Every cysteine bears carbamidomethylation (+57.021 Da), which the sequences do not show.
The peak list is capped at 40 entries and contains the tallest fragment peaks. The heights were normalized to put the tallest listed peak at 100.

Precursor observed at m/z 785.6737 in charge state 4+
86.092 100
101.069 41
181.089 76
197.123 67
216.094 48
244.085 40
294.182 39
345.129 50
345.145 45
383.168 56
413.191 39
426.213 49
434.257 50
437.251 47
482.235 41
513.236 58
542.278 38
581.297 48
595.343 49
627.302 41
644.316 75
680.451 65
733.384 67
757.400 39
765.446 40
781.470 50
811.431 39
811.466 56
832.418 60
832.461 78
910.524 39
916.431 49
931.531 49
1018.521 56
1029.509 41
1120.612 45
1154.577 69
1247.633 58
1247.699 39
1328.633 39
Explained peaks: {"y4+": 434.257, "y7+": 733.384, "y8+": 832.461, "y9+": 931.531, "y13+": 1247.633, "b2+": 216.094, "b3+": 345.145, "b6+": 644.316, "b7+": 757.400, "b10+": 1029.509, "b6-NH3+": 627.302, "internal PTLPVS": 595.343, "immonium Q": 101.069}
Rank 1: TNEISVIQSGGVPTLPVSLGATSVVNNATVSK
Match probability: 0.90
Modifications: none; Elemental formula: C135H231N37O48; Bonds covered: 10 of 31; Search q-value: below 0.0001; Protein match: Sal-like protein 4 (SALL4, Q9UJQ4); Position in protein: 984-1015; Taxon: Homo sapiens; Measured neutral mass: 3138.666 Da; Stretches of unproven order: T1-N2, I4-V6, Q8-G10, G11-L19, G20-S23, N26-A28, T29-K32

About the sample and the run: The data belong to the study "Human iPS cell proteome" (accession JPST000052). The analysed material came from Homo sapiens. Proteome profiling of a human induced pluripotent stem cell line by one-shot nano LC-MS/MS using meter-scale monolithic silica capillary columns. The study assesses the depth and speed of single-run proteome analysis rather than comparing biological conditions. Sample details: strain: 201B7 (induced pluripotent stem cell line); material: cells. Enzyme used for proteolysis: trypsin. Recorded on TripleTOF 5600.